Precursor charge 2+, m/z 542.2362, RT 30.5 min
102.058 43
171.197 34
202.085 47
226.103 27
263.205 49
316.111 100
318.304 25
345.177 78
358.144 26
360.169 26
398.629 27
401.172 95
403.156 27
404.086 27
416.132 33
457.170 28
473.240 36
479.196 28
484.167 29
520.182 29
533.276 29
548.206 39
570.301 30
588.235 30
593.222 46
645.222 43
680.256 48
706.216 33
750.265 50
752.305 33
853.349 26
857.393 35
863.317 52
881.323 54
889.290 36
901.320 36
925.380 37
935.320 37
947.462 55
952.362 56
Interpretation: AEDYNSSNAL
Confidence: high
Modified residues: none | Calculated mass: 1082.4516 Da | Share of listed intensity explained: 31% | Bonds covered: 5 of 9 | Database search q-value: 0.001 | From protein: Serine/threonine-protein kinase PAK 1 (PAK1, Q13153) | Protein's organism: Homo sapiens | Observed mass: 1082.458 Da | Stretches of unproven order: A1-D3, Y4-N5, S7-N8
Assigned peaks:
ion	m/z
b3	316.111
int NSSN	403.156
y5-H2O	473.240
b5	593.222
b6	680.256
b7-NH3	750.265
b8-H2O	863.317
b8	881.323
b9-NH3	935.320
b9	952.362

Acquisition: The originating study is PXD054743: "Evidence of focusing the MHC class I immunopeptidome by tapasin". Biological source: Homo sapiens. Recorded for this sample: strain: LCL 721.220; material: B-lymphoblast cell line; genotype: HLA-B*44:05 with tapasin; extract: MHC class I immunoaffinity purified peptides, acid eluted; fraction: 6. Enzyme: none (no digestion step). The experiment used TripleTOF 5600 as its mass spectrometer.